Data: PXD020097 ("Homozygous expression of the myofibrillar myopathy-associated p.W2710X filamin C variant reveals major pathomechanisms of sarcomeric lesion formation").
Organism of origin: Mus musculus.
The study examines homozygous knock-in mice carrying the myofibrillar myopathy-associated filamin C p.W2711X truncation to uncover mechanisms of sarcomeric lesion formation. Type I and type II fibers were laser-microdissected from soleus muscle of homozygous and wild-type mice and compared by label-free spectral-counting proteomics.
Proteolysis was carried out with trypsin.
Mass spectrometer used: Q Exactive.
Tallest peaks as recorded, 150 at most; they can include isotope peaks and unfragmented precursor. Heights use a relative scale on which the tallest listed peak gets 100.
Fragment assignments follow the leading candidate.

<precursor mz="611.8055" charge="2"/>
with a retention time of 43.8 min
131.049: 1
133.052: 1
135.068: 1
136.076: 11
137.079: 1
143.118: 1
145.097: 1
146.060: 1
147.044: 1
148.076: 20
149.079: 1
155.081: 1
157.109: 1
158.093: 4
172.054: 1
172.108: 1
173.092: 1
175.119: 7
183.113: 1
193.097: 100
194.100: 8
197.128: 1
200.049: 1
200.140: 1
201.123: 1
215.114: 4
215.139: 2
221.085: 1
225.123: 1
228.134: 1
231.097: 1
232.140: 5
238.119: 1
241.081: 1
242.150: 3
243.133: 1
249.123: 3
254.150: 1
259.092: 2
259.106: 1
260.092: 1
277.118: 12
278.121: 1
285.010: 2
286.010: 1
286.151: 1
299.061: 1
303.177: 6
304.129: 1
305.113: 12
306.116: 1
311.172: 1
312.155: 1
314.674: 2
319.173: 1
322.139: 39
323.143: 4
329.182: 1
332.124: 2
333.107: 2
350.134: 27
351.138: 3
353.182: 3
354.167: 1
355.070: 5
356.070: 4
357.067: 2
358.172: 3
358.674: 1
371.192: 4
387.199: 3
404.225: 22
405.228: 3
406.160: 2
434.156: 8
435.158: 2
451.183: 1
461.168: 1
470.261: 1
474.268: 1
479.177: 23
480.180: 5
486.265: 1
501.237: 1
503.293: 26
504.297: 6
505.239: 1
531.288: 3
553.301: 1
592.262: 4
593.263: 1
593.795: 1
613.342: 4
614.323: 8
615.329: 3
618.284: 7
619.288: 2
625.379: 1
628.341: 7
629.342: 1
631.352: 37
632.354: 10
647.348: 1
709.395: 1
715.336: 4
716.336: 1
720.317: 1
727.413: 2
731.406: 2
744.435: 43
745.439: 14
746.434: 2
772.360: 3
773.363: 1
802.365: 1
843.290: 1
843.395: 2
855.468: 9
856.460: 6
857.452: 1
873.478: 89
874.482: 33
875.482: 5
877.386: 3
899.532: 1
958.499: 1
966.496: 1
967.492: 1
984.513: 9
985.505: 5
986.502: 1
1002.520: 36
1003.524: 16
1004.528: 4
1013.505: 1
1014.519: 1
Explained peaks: y1 +R at 175.119; y2 +G at 232.140; y3 +A at 303.177; y4 +T at 404.225; y5 +V at 503.293; y6 +Q at 631.352; y7 +L at 744.435; y8 +E at 873.478; y9 +E at 1002.520; b2 +(+57.02)-YE at 350.134; b3 +E at 479.177; b4 +L at 592.262; b5 +Q at 720.317; y1-H2O at 157.109; y1-NH3 at 158.093; y2-NH3 at 215.114; y3-NH3 at 286.151; y4-NH3 at 387.199; y5-NH3 at 486.265; y6-NH3 at 614.323; y7-NH3 at 727.413; y8-H2O at 855.468; y8-NH3 at 856.460; y9-H2O at 984.513; b2-H2O at 332.124; b3-H2O at 461.168; b6-NH3 at 802.365; a1 at 193.097; a2 at 322.139; a3 at 451.183; internal-TA-CO at 145.097; internal-TA-H2O at 155.081; internal-TA at 173.092; internal-VT-H2O at 183.113; internal-QV-CO at 200.140; internal-VT at 201.123; internal-EL-CO at 215.139; internal-EL-H2O at 225.123; internal-QV at 228.134; internal-EE-CO at 231.097; internal-EE-H2O at 241.081; internal-LQ at 242.150; internal-EL at 243.133; internal-EE at 259.092; internal-QVT-H2O at 311.172; internal-QVT at 329.182; internal-ELQ-H2O at 353.182; internal-ELQ at 371.192; internal-ELQV at 470.261; immonium Y at 136.076; immonium Y isotope at 137.079; a1 isotope at 194.100; a2 isotope at 323.143; b2 isotope at 351.138; y4 isotope at 405.228; b3 isotope at 480.180; y5 isotope at 504.297; b4 isotope at 593.263; y6-NH3 isotope at 615.329; y6 isotope at 632.354; y7 isotope at 745.439; y8 isotope at 874.482; y8 2nd isotope at 875.482; y9 isotope at 1003.524; y9 2nd isotope at 1004.528
Likeliest peptide: (+57.02)-YEELQVTAGR
Confidence in the match: 0.75